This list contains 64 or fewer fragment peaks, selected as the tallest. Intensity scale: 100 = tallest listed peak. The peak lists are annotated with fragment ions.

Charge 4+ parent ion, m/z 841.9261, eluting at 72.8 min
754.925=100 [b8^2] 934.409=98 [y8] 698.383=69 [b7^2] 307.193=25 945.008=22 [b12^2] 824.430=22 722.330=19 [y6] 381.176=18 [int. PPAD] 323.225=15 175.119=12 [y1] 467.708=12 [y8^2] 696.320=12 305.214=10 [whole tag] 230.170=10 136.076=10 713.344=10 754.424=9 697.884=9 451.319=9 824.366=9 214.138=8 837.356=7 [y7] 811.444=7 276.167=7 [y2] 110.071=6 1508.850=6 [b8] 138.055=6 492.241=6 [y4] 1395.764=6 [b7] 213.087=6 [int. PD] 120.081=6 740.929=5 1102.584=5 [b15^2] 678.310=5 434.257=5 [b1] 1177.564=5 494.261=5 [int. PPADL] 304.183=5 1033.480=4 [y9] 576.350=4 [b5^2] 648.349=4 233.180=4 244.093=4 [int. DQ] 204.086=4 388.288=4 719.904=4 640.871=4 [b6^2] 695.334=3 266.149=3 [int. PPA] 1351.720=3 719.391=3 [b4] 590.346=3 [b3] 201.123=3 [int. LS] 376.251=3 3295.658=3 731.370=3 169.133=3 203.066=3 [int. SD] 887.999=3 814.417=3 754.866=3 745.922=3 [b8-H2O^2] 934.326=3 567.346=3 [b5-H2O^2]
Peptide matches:
* [TMTpro]-EGVQ[Deamidated]K[TMTpro]EDIPPADLSDQVPDTESETR - confident
Elemental formula: C130[13C]14H232N32[15N]4O55
Intensity explained: 65%
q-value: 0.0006
Protein: Complement C3 (C3, P01024)
Protein positions: 955-979
Organism: Homo sapiens

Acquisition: Source species: Homo sapiens. Digest: trypsin. Recorded with HCD fragmentation (instrument: Orbitrap Exploris 480).